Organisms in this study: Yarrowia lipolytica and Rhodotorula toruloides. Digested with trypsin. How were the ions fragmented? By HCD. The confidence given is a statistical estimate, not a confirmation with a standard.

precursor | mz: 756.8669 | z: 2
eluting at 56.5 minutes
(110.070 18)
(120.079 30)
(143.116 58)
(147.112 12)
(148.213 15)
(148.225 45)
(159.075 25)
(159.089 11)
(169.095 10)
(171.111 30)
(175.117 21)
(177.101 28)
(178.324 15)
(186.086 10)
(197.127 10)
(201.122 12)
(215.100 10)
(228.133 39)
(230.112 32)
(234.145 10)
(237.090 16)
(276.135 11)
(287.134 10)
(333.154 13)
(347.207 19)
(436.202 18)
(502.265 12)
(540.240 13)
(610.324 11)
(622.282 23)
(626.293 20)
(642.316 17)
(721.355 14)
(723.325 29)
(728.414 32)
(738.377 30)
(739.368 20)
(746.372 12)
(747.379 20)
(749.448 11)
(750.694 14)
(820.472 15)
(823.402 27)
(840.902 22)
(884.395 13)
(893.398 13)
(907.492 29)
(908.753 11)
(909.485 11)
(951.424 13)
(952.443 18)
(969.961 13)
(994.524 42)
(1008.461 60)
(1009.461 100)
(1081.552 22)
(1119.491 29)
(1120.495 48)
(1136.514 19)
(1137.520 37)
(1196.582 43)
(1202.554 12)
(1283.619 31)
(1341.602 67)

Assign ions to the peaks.
120.08 = Imm-F | 159.08 = b2+ | 175.12 = y1+ | 230.11 = b3+ | 642.32 = y12++ | 907.49 = y8+ | 994.52 = y9+ | 1081.55 = y10+ | 1196.58 = y11+ | 1283.62 = y12+

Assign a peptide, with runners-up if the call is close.
- SAASDSSSASNFLLR [0.99]

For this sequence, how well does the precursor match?
The theoretical m/z is 756.8681, which gives an error of -1.6 ppm.

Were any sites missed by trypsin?
Zero missed sites.

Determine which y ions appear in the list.
y1, y8, y9, y10, y11 and y12.